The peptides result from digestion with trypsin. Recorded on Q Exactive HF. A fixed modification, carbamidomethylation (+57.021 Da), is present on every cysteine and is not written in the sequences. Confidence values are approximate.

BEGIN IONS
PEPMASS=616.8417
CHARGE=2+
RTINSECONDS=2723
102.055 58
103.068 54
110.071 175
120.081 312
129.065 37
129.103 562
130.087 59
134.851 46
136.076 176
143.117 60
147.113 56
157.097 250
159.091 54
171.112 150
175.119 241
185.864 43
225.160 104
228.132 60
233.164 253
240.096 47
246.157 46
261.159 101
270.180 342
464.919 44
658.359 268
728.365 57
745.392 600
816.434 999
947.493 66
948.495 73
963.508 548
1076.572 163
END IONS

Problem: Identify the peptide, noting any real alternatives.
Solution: GVLFASGQNLAR, probability 0.99

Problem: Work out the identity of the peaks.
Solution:
120.08,immonium F
129.10,a2
157.10,b2
175.12,y1
228.13,int NL
233.16,int LF-CO
246.16,y2
261.16,int LF
270.18,b3
658.36,y6
728.37,y7-NH3
745.39,y7
816.43,y8
963.51,y9
1076.57,y10